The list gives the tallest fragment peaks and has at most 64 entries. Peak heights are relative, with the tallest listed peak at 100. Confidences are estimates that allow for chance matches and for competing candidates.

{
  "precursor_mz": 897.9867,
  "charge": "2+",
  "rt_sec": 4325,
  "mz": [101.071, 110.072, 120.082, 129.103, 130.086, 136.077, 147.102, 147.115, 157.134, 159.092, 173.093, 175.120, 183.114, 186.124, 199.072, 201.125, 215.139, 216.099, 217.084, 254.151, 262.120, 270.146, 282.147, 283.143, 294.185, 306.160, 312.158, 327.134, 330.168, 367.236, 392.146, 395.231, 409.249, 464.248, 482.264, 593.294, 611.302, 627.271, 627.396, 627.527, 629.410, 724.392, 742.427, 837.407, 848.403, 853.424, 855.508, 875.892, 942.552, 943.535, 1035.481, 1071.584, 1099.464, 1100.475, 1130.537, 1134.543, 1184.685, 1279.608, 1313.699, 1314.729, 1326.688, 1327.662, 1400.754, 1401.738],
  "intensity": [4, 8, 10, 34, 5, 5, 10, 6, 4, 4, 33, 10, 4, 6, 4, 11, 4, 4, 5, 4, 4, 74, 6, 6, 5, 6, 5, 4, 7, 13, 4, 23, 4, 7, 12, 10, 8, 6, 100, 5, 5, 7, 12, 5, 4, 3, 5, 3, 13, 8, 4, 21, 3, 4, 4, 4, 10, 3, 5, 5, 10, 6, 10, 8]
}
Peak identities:
mz,ion
101.071,imm(Q)
175.120,y1
183.114,a2
199.072,internal SE-H2O
201.125,internal LS
217.084,internal SE
254.151,a3
282.147,b3
312.158,internal LSE-H2O
330.168,internal LSE
367.236,a4
395.231,b4
464.248,b5-H2O
482.264,b5
593.294,b6-H2O
611.302,b6
627.396,y6
724.392,b7
742.427,y7
853.424,b8
855.508,y8
942.552,y9
1071.584,y10
1313.699,y12
1400.754,y13
Suggested sequence: (-17.03)-QVALSEIESLDPGAVKR (confidence 99%)
Modified residues: cyclisation to pyroglutamate on the N-terminus
Chemical formula: C78H131N21O27
Error: +3.6 ppm
Matched intensity: 48%
Protein match: Large ribosomal subunit protein bL19m (IMG1, P25626)
Protein's organism: Saccharomyces cerevisiae
Neutral mass: 1793.959 Da
Stretches of unproven order: Q1-A3, P12-K16

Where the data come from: The origin of the sample is Saccharomyces cerevisiae. Sample details: material: mitochondria; genotype: fmp40 deletion; method: Orbitrap Exploris 480, DDA positive mode. enzyme=trypsin. Fragmentation used: HCD.